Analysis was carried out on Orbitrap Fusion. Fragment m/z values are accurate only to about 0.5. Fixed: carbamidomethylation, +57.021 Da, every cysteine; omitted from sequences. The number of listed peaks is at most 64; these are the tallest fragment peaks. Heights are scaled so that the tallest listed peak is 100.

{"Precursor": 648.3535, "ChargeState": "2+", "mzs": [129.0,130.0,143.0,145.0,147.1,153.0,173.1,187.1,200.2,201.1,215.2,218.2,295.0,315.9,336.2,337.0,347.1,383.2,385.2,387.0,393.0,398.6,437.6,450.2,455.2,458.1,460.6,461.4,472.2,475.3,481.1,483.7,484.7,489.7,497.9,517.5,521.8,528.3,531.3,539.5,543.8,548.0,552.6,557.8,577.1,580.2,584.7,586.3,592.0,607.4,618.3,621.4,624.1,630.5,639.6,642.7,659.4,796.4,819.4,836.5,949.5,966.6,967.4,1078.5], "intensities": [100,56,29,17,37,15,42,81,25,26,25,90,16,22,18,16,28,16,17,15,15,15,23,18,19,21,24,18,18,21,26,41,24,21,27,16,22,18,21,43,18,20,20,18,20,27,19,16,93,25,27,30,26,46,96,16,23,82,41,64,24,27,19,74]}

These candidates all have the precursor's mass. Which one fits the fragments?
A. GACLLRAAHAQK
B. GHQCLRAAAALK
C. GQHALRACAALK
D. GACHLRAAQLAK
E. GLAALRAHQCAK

(D)
A count of matched b and y ions gives 6 for A, 2 for B, 2 for C, 8 for D and 4 for E.

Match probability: 98%
Marked peaks: [(147.1, "y1"), (218.2, "y2"), (129.0, "b2"), (1078.5, "b10"), (200.2, "y2-H2O"), (201.1, "y2-NH3"), (819.4, "b8-H2O"), (639.6, "precursor-H2O(2+)")]